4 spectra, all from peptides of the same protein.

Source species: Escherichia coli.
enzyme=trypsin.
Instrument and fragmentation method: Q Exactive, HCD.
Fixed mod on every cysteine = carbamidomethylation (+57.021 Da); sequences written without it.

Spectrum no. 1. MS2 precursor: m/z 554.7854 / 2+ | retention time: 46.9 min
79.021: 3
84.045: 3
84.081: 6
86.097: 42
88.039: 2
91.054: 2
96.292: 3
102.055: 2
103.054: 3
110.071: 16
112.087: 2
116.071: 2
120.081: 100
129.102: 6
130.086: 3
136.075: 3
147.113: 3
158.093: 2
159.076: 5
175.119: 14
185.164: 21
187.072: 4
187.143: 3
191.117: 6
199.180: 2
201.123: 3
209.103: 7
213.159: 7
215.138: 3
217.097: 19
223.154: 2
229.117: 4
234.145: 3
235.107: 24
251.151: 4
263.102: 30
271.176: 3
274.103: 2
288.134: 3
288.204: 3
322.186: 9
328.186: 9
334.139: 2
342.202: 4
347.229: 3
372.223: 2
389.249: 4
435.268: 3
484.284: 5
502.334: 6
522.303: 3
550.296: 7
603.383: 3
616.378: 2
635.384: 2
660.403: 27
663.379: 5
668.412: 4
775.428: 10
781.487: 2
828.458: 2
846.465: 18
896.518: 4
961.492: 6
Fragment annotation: {"y_1": 175.119, "y_2": 288.204, "y_3": 389.249, "y_4": 502.334, "y_5": 603.383, "y_6": 660.403, "y_7": 775.428, "y_8": 846.465, "y_9": 961.492, "b_2": 263.102, "b_3": 334.139, "y_1-NH3": 158.093, "y_2-NH3": 271.176, "y_3-NH3": 372.223, "y_8-H2O": 828.458, "a_2": 235.107, "int(GT)": 159.076, "int(DA)": 187.072, "int(TL-CO)": 187.143, "int(TL)": 215.138, "int(DGT)": 274.103, "imm. L/I": 86.097, "imm. D": 88.039, "imm. R-NH3": 112.087, "imm. F": 120.081}
Match: FDADGTLTLR
Chance of being right: 99%
Further peaks fit a co-eluting peptide: VLDLIAHISK, charge 2, m/z 554.84; its peaks: y_1 147.113, b_2 213.159, y_2 234.145, b_3 328.186, y_3 347.229, y_4 484.284, y_6 668.412, y_7 781.487, y_8 896.518

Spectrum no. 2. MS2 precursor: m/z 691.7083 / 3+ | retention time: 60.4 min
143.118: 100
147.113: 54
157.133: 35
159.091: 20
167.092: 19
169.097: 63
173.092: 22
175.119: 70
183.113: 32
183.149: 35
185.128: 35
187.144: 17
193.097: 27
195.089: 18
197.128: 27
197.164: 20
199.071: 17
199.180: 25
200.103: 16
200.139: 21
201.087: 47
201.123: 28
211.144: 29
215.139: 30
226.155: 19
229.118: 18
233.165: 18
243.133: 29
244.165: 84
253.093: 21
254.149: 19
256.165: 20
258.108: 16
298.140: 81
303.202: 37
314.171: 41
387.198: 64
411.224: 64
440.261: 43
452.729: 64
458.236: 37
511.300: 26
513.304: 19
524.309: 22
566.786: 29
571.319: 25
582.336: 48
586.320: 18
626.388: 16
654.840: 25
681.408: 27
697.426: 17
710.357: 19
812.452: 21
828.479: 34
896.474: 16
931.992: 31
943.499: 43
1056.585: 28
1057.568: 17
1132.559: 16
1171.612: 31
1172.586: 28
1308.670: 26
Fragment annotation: {"y_1": 147.113, "y_3": 303.202, "y_4": 440.261, "y_5": 511.300, "y_6": 582.336, "y_7": 681.408, "y_8": 828.479, "y_9": 943.499, "y_10": 1056.585, "y_11": 1171.612, "y_12": 1308.670, "y_12^2": 654.840, "y_16^2": 896.474, "y_17^2": 931.992, "b_2": 211.144, "b_4": 411.224, "b_5": 524.309, "y_13-NH3^2": 710.357, "a_2": 183.149, "int(PAE)": 298.140, "int(AEL)": 314.171}
Match: IPAELIQHDIDFVAAHGVK
Chance of being right: 99%

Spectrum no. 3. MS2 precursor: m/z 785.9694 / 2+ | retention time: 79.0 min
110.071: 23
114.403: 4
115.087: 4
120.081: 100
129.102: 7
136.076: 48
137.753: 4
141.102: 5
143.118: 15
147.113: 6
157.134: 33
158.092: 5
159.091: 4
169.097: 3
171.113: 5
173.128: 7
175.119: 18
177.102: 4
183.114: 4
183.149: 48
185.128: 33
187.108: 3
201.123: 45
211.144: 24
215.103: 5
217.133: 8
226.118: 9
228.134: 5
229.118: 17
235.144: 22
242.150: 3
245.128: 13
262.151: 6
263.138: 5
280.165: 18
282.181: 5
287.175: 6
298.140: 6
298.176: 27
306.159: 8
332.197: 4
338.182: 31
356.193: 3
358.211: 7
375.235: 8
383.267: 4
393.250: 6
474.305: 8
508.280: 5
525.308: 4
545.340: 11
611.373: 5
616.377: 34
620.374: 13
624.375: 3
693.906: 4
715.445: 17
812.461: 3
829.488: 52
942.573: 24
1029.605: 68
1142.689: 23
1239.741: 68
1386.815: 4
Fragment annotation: {"y_1": 175.119, "y_2": 262.151, "y_3": 375.235, "y_4": 474.305, "y_5": 545.340, "y_6": 616.377, "y_7": 715.445, "y_8": 829.488, "y_9": 942.573, "y_10": 1029.605, "y_11": 1142.689, "y_12": 1239.741, "y_12^2": 620.374, "y_13": 1386.815, "y_13^2": 693.906, "b_2": 185.128, "b_3": 332.197, "y_1-NH3": 158.092, "y_2-NH3": 245.128, "y_3-NH3": 358.211, "y_8-NH3": 812.461, "y_12-H2O^2": 611.373, "a_2": 157.134, "int(VA-CO)": 143.118, "int(VA)": 171.113, "int(LS-CO)": 173.128, "int(LS-H2O)": 183.114, "int(PL-CO)": 183.149, "int(LS)": 201.123, "int(PL)": 211.144, "int(IN)": 228.134, "int(VAA)": 242.150, "int(PLS-H2O)": 280.165, "int(PLS)": 298.176, "int(NVAA)": 356.193, "int(PLSINV)": 624.375, "imm. F": 120.081}
Match: ALFPLSINVAAVLSR
Chance of being right: 99%

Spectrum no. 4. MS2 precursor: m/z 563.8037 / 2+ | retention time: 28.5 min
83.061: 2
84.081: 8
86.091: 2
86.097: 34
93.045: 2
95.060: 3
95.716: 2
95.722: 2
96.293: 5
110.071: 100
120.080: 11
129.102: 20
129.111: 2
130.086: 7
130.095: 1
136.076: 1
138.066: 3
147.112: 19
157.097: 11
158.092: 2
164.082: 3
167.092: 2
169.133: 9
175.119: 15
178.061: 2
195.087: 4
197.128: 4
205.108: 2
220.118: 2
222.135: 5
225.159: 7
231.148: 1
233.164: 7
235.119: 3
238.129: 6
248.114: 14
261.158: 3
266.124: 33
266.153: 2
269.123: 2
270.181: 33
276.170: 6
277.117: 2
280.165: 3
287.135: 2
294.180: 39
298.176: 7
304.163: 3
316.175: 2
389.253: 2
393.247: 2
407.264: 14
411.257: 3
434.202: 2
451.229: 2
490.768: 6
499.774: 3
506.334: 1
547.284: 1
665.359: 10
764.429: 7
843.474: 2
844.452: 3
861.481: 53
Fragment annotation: {"y_1": 175.119, "y_2": 304.163, "y_3": 451.229, "y_5": 665.359, "y_6": 764.429, "y_7": 861.481, "y_8^2": 499.774, "b_3": 266.124, "y_1-NH3": 158.092, "y_2-NH3": 287.135, "y_3-NH3": 434.202, "y_4-NH3": 547.284, "y_7-H2O": 843.474, "y_7-NH3": 844.452, "y_8-H2O^2": 490.768, "b_3-H2O": 248.114, "a_3": 238.129, "int(GH-CO)": 167.092, "int(PV-CO)": 169.133, "int(GH)": 195.087, "int(PV)": 197.128, "int(LF-CO)": 233.164, "int(HP)": 235.119, "int(LF)": 261.158, "int(FE)": 277.117, "int(PVT-H2O)": 280.165, "int(PVT)": 298.176, "int(PVTL)": 411.257, "imm. L/I": 86.097, "imm. H": 110.071, "imm. F": 120.080}
Match: AGHPVTLFER
Chance of being right: 99%

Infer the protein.
Putative oxidoreductase YgfK (ygfK, Q8XD75).

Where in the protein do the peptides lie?
ALFPLSINVAAVLSR (339-353), AGHPVTLFER (572-581), IPAELIQHDIDFVAAHGVK (598-616), FDADGTLTLR (743-752).

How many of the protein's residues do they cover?
Of the 1032 residues in the protein, the peptides cover 54, or 5%.